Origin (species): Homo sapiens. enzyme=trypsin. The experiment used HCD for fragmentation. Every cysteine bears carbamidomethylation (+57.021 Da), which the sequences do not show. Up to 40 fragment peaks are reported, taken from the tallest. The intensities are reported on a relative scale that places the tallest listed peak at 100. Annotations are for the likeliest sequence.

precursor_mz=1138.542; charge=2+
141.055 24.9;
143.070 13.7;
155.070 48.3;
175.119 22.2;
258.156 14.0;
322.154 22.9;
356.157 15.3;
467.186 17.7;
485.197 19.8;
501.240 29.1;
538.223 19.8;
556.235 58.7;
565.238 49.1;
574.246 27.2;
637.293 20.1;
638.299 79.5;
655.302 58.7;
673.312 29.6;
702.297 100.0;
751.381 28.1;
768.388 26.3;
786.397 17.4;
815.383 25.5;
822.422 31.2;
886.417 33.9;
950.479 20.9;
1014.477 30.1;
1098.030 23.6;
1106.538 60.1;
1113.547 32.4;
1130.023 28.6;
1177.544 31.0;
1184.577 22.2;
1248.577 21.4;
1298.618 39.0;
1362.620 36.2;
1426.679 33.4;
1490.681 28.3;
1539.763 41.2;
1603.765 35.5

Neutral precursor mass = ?
That works out to 2275.069 Da: (m/z − 1.00728) × 2.

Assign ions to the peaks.
175.119 -> y1, 322.154 -> y2, 565.238 -> y4, 702.297 -> y5, 815.383 -> y6, 886.417 -> y7, 1014.477 -> y8, 1177.544 -> y9, 1248.577 -> y10, 1362.620 -> y11, 1490.681 -> y12, 1603.765 -> y13, 574.246 -> b7, 673.312 -> b8, 786.397 -> b9, 258.156 -> y2-CH4SO, 501.240 -> y4-CH4SO, 638.299 -> y5-CH4SO, 751.381 -> y6-CH4SO, 822.422 -> y7-CH4SO, 950.479 -> y8-CH4SO, 1113.547 -> y9-CH4SO, 1184.577 -> y10-CH4SO, 1298.618 -> y11-CH4SO, 1426.679 -> y12-CH4SO, 1539.763 -> y13-CH4SO, 356.157 -> b5-H2O, 485.197 -> b6-H2O, 556.235 -> b7-H2O, 655.302 -> b8-H2O, 768.388 -> b9-H2O, 1106.538 -> precursor-CH4SO 2+, 1130.023 -> precursor-NH3 2+

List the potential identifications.
GTGSAEAVLQNAYQAIHNEM(ox)R (prob. 99%)

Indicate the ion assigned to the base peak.
The peak at m/z 702.297 belongs to y5, i.e. the last 5 residues (HNEMR), charge 1+.

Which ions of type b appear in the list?
b7, b8 and b9.

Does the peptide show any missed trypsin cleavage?
Zero.